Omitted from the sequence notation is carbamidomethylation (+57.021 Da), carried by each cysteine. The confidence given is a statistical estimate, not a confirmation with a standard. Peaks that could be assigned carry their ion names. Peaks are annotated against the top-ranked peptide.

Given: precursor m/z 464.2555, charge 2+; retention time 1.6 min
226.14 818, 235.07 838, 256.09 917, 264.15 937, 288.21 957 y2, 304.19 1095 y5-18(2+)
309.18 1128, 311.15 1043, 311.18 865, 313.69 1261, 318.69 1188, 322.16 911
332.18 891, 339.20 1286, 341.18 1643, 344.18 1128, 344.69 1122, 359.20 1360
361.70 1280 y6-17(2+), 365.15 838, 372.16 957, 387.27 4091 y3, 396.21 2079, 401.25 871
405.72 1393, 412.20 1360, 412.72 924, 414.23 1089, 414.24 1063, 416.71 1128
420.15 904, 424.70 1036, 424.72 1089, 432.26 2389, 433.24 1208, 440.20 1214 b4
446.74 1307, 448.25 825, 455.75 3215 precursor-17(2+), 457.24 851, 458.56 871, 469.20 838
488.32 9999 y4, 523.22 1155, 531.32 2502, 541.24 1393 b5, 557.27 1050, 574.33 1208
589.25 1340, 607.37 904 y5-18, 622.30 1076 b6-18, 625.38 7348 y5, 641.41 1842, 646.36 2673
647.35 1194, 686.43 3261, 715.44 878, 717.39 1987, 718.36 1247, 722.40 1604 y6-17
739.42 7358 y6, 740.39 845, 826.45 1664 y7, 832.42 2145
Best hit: TSNHTVIR (very strong)
Chemical formula: C38H66N14O13
Calculated monoisotopic mass: 926.4934 Da
Precursor mass error: +3.3 ppm
Share of listed intensity explained: 40%
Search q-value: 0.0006
Source protein: Bardet-Biedl syndrome 2 protein homolog (EDS130_LOCUS4118, A0A814U483)
Observed mass: 926.496 Da
Residues whose order the peaks leave open: I7-R8

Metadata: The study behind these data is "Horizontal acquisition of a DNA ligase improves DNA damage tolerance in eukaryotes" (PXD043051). Sample origin: Adineta vaga. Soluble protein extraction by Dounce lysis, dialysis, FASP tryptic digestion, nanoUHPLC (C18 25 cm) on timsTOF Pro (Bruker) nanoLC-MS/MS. The sample: material: whole animal soluble protein extract. The sample was digested using trypsin. The instrument was timsTOF Pro.